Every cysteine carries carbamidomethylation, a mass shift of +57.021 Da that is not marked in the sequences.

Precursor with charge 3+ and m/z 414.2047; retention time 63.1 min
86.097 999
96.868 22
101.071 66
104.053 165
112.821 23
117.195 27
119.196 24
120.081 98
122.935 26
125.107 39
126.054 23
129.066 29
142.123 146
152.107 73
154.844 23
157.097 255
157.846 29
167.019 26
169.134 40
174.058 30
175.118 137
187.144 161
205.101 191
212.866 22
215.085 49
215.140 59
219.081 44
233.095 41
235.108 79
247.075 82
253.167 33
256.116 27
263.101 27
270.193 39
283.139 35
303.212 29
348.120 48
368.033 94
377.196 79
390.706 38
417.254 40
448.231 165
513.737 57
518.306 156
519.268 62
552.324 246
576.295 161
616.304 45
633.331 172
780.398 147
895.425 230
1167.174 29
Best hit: LTMDFDTNKR
ID confidence: very high
PTMs: none
Elemental formula: C52H85N15O18S
Calculated monoisotopic mass: 1239.5918 Da
Precursor mass error: +0.4 ppm
Bonds covered: 8 of 9
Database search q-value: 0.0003
From protein: Uncharacterized protein (CHLRE_12g498250v5, A8JGK1)
Measured neutral mass: 1239.592 Da
Order not fixed by the main ion series: L1-T2
Matched peaks:
86.097 immonium L/I
104.053 immonium M
120.081 immonium F
175.118 y1
187.144 a2
205.101 int(TM-CO)
215.085 int(TM-H2O)
215.140 b2
219.081 int(MD-CO)
233.095 int(TM)
235.108 int(DF-CO)
247.075 int(MD)
263.101 int(DF)
303.212 y2
348.120 int(TMD)
390.706 y6²⁺
417.254 y3
513.737 y8²⁺
518.306 y4
616.304 y5-NH3
633.331 y5
780.398 y6
895.425 y7

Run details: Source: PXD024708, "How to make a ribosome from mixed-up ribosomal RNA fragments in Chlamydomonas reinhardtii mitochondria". The sample is from Chlamydomonas reinhardtii. The enzyme used for digestion was trypsin. The experiment used Q Exactive as its mass spectrometer.